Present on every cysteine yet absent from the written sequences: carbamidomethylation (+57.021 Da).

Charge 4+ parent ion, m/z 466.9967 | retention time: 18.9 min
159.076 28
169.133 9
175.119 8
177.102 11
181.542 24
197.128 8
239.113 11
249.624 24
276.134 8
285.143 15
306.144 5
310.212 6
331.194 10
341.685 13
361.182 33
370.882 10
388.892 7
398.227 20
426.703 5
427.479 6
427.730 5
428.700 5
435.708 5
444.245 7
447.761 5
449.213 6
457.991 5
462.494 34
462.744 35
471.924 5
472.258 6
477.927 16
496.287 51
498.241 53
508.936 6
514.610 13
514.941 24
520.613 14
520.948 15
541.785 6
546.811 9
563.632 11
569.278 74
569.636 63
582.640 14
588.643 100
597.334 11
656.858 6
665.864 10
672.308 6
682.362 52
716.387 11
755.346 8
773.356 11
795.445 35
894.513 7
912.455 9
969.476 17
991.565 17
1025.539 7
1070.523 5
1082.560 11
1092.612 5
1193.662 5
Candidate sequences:
- TGFQTHTTPVLLAHGER | 0.99
PTMs: none | Elemental formula: C82H129N25O25 | Theoretical neutral mass: 1863.9591 Da | Share of listed intensity explained: 81% | Backbone bonds with an ion: 15 of 16 | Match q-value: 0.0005 | Protein match: 26S proteasome non-ATPase regulatory subunit 2 (PSMD2, Q13200) | Position in protein: 863-879 | Species: Homo sapiens | Peptide ends: one end was not made by the enzyme
Peaks accounted for: y16+++ at 588.64; y5 at 569.28; y15+++ at 569.64; y4 at 498.24; y6 at 682.36; y9++ at 496.29; precursor-NH3++++ at 462.74; y7 at 795.45; precursor-H2O++++ at 462.49; y3 at 361.18; b2 at 159.08; y4++ at 249.62; y7++ at 398.23; y9 at 991.57; y13+++ at 477.93; y5++ at 285.14; y14+++ iso1 at 520.95; y14+++ at 520.61; y6++ at 341.69; y11++ at 597.33; b7 at 773.36; y13++ at 716.39; internal TH at 239.11; y9+++ at 331.19; y12++ at 665.86; internal PV-CO at 169.13; y10++ at 546.81; y1 at 175.12; b7-H2O at 755.35; internal PV at 197.13; y5-H2O++ at 276.13; y12+++ at 444.25; y8 at 894.51; internal PVL at 310.21; y15++++ at 427.48; b6 at 672.31; y12-H2O++ at 656.86; b8-H2O++ at 428.70; y10 at 1092.61; y8++ at 447.76; y15++++ iso1 at 427.73; b3 at 306.14; b10 at 1070.52; y11 at 1193.66

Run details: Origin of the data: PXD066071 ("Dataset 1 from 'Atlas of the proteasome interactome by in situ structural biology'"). Sample origin: Homo sapiens. Proteolytic enzyme: trypsin. The measurements were made on Orbitrap Eclipse.